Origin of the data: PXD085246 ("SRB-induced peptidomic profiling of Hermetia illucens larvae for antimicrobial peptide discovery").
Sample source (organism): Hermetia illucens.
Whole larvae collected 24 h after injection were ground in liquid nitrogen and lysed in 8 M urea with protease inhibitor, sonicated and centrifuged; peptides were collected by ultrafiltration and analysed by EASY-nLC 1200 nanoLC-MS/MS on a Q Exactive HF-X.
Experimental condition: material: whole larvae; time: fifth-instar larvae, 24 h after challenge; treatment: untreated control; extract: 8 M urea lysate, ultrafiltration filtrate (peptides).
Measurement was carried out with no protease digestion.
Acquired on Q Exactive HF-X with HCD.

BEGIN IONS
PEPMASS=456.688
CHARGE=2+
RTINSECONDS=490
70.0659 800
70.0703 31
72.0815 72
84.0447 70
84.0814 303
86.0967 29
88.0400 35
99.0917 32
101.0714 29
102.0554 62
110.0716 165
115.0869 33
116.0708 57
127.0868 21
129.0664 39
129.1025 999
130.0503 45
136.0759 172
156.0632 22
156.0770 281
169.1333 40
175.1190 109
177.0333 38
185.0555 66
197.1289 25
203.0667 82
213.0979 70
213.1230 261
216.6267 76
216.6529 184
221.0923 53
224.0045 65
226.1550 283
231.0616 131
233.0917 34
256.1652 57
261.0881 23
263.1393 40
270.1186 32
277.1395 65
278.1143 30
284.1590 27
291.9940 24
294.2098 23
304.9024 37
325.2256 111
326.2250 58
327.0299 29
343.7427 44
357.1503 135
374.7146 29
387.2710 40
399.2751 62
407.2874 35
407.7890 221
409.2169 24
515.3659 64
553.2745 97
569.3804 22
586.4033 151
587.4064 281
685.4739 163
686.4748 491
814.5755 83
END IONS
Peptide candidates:
- DDEPVSGGH (confidence 99%)
Explained intensity: 29%
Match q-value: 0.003
Protein match: Uncharacterized protein (HERILL_LOCUS12053, A0A7R8UZL1)
Location: 106-114
Neutral mass: 911.361 Da
Matched peaks: y(1) +H at 156.0770, y(2) +G at 213.0979, y(3) +G at 270.1186, y(4) +S at 357.1503, y(6) +PV at 553.2745, y(6)^2+ at 277.1395, b(2) +DD at 231.0616, a(1) at 88.0400, a(2) at 203.0667, int. PVS at 284.1590, imm. P at 70.0659, imm. V at 72.0815, imm. E-18 at 84.0447, imm. E at 102.0554, imm. H at 110.0716